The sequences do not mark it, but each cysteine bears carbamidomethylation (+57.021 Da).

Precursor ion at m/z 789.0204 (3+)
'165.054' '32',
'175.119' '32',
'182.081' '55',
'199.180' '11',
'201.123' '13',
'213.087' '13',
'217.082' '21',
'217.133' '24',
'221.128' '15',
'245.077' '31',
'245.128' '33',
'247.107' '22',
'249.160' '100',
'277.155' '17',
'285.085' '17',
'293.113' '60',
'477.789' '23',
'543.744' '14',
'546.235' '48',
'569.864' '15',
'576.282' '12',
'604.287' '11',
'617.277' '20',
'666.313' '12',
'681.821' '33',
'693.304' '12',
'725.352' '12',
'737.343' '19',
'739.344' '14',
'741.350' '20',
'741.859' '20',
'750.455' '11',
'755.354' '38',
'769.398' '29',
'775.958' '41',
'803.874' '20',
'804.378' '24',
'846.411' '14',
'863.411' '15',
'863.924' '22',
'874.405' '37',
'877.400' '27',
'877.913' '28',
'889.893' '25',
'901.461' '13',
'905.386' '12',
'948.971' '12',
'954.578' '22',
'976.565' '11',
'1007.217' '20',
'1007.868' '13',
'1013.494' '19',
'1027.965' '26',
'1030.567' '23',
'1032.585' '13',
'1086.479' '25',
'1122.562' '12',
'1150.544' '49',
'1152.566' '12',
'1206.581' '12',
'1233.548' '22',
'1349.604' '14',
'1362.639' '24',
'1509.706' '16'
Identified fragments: 182.081 y1, 277.155 b2, 1013.494 b9, 1150.544 b10, 1362.639 b12, 681.821 b12++, 1509.706 b13, 755.354 b13++, 803.874 b14++, 877.400 b15++, 1027.965 b17++, 293.113 y2-H2O, 249.160 a2, 1122.562 a10, 546.235 internal-PFWD, 804.378 b14++ 13C
Suggested sequence: YISGSSFK[Dimethyl]DHPDFPFWDEY
Probability: 80%
Precursor neutral mass: 2364.039 Da

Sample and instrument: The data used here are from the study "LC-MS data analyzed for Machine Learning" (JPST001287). Source organism: Mus musculus. The sample: strain: C57BL/6; material: liver; health: healthy adult male; extract: tryptic and Lys-C peptides; mix: light and heavy dimethyl-labelled liver digest 1:1. Peptides were generated by digestion with trypsin. Spectrometer: Q Exactive.